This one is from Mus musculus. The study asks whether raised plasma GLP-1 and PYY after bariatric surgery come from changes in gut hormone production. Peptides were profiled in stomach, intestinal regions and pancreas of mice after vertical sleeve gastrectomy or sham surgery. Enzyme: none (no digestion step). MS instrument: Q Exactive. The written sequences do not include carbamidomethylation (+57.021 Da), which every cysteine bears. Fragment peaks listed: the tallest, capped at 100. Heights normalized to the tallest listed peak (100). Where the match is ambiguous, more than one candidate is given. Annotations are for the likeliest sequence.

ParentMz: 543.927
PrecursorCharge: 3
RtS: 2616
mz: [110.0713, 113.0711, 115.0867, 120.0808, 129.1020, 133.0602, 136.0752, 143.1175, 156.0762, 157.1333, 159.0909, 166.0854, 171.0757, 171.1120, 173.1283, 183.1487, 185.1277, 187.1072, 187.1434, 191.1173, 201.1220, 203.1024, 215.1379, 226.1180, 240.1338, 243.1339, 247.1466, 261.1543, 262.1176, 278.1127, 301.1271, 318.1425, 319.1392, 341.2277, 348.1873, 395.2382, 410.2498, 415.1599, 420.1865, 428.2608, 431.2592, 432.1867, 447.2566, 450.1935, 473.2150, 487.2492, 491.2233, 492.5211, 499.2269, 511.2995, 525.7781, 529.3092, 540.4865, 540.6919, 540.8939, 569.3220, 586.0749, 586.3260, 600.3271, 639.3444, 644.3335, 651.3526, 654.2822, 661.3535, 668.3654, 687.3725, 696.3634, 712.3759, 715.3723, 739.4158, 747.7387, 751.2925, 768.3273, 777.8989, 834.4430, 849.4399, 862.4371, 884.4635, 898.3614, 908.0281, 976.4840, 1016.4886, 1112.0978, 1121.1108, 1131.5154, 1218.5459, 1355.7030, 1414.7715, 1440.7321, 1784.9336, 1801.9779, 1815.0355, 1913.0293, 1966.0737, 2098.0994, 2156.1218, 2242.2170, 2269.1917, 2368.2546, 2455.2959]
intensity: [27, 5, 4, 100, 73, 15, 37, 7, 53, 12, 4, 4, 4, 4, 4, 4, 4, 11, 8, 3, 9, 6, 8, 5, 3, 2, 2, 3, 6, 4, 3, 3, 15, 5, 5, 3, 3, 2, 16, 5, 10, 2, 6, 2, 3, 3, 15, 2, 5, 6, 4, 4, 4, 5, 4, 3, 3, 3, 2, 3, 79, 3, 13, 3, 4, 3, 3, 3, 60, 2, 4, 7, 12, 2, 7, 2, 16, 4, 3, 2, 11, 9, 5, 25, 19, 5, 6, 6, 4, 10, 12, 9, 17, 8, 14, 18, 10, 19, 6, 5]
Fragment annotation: immonium H at 110.0713, immonium F at 120.0808, immonium Y at 136.0752, y(1) at 156.0762, int. AL-28 at 157.1333, int. LS-28 at 173.1283, int. AL at 185.1277, int. LS at 201.1220, int. FN at 262.1176, int. NY at 278.1127, y(2)-18 at 301.1271, y(2) at 319.1392, b(3) at 341.2277, b(4)-18 at 410.2498, y(3) at 420.1865, b(4) at 428.2608, int. NYAT at 450.1935, y(4)-18 at 473.2150, y(4) at 491.2233, b(5)-18 at 511.2995, b(5) at 529.3092, b(6) at 644.3335, y(5) at 654.2822, a(7) at 687.3725, b(7) at 715.3723, y(6) at 768.3273, a(8) at 834.4430, b(8) at 862.4371, y(7)-17 at 898.3614, b(9) at 976.4840
Peptide: RALSTDAFNYATYH (confidence 99%)
Modified residues: none
Calculated monoisotopic mass: 1628.7583 Da
Share of listed intensity explained: 52%
Bonds covered: 11 of 13
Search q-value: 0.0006
Taxon: Mus musculus
Order taken from the database: R1-L3